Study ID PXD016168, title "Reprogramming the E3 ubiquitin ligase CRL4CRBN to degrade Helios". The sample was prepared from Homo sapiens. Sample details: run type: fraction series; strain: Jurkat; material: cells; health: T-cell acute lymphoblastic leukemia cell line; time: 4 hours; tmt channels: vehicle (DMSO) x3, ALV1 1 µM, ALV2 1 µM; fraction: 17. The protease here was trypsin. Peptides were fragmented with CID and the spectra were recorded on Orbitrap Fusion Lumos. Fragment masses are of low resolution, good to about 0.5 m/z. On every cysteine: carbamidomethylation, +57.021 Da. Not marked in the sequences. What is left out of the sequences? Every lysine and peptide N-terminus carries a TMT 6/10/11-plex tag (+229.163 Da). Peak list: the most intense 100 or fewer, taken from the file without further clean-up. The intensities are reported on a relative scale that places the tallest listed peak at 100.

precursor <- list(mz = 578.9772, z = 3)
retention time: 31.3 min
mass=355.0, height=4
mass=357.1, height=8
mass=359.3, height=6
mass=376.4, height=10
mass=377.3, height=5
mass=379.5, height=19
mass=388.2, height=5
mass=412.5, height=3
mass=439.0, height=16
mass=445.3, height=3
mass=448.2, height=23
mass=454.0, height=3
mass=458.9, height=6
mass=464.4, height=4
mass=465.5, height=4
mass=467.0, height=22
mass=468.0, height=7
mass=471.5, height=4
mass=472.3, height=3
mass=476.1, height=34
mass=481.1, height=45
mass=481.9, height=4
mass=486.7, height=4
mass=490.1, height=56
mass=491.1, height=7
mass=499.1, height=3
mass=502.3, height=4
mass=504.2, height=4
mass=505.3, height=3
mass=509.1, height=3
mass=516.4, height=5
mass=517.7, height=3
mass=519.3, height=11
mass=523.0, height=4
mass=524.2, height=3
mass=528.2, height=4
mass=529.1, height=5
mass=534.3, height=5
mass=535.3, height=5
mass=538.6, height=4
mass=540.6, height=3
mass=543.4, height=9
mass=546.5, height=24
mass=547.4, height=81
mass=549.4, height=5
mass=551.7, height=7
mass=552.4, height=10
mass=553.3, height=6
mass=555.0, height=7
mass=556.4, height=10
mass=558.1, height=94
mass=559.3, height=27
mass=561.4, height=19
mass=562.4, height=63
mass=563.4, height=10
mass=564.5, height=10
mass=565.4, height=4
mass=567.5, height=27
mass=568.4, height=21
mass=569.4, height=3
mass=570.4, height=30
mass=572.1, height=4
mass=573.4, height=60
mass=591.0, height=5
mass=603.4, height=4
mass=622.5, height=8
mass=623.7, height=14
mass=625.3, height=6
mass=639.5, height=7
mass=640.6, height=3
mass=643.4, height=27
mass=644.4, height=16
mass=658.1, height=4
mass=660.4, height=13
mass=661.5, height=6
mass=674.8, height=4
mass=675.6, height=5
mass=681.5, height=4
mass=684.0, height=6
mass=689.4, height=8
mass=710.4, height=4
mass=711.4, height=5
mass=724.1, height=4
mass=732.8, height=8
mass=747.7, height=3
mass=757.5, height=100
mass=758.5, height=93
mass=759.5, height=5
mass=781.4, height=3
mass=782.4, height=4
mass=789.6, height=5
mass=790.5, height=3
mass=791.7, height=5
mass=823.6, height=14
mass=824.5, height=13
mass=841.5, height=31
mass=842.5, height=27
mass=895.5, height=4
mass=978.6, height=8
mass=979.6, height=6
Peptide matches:
1) SAPASPTHPGLMSPR (prob. 99%)
Modifications: only the fixed ones | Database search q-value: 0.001 | Protein's organism: Homo sapiens | Precursor neutral mass: 1733.910 Da
Peaks accounted for: y3 (359.3), y7++ (379.5), y8++ (448.2), b8-H2O++ (481.1), y4 or b8++ (490.1), b4 (556.4), b10-H2O++ (558.1), parent-H2O+++ (573.4), y5 (603.4), b11++ (623.7), b5 (643.4), y6 (660.4), y6 isotope (661.5), b12++ (689.4), b13++ (732.8), y7 (757.5), b7 (841.5), b8 (978.6), b8 isotope (979.6)